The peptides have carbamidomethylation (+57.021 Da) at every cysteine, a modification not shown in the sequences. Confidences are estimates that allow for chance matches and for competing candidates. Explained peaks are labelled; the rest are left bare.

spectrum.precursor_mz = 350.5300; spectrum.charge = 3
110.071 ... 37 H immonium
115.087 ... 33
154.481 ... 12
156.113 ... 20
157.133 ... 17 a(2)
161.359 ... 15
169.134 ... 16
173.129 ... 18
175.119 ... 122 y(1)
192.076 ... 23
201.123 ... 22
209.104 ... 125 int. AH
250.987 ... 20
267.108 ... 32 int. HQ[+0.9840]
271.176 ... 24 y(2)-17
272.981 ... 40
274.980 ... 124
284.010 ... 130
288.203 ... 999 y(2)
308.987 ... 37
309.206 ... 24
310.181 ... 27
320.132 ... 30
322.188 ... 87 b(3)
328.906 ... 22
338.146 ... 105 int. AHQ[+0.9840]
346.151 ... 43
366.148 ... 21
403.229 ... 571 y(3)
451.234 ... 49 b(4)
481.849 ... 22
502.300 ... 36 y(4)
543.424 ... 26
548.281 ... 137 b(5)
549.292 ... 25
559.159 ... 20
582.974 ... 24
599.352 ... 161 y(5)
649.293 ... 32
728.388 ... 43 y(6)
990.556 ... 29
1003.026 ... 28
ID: LAHQ[+0.9840]PVDLR - 99%
Modified residues: deamidation on Q4; Monoisotopic mass: 1048.5665 Da; Precursor error: +1.5 ppm; Intensity explained: 74%; Backbone bonds with an ion: 6 of 8; Protein: Autophagy-related protein 2 homolog B (ATG2B, Q96BY7); Species: Homo sapiens; Residues the ladder does not order: L1-H3

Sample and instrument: Source species: Homo sapiens. The proteins were cleaved with trypsin. Fragmentation mode: HCD.